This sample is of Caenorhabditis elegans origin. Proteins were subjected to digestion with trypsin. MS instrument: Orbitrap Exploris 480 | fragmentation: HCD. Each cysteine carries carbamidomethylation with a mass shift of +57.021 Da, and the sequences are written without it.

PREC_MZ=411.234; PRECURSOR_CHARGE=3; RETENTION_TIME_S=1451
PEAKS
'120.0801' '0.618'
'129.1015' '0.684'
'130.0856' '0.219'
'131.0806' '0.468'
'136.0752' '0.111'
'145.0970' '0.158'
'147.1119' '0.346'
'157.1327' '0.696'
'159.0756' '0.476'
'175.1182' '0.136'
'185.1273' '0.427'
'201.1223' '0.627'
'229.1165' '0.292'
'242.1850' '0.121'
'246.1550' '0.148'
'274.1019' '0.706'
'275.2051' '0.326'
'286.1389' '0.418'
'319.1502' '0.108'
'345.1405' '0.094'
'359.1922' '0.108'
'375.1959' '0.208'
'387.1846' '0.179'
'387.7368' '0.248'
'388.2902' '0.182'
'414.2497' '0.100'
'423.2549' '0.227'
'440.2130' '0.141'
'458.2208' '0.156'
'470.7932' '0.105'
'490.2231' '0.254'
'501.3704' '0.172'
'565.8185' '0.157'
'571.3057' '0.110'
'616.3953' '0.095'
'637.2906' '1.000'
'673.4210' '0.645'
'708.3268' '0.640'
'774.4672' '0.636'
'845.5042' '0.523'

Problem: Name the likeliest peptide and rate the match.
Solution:
* TGDLATGDIIKK (confidence 99%)

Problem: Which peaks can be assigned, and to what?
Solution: b3 (274.1019), int. LA-28 (157.1327), y1-18 (129.1015), y6 (673.4210), y7 (774.4672), int. DL-28 (201.1223), y8 (845.5042), b2 (159.0756), a2 (131.0806), int. LA (185.1273), int. GDL (286.1389), y1 (147.1119), y2 (275.2051), int. DL (229.1165), y7(2+) (387.7368), y8(2+) (423.2549), y1-17 (130.0856), y3 (388.2902), b4 (387.1846), y4 (501.3704), y11(2+) (565.8185), b5 (458.2208), b5-18 (440.2130), int. IK (242.1850), a4 (359.1922), y9-18(2+) (470.7932), y8-18(2+) (414.2497), y5 (616.3953), int. ATGD (345.1405)

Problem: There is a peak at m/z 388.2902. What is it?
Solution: That peak, m/z 388.2902, is y3: the last 3 residues (IKK), charge 1+.

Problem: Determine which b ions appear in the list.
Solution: b2, b3, b4 and b5.

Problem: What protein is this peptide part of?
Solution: Glutamate-rich WD repeat-containing protein 1 (grwd-1, Q9N393), residues 241 to 252.

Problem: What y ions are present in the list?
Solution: y1, y2, y3, y4, y5, y6, y7, y8 and y11.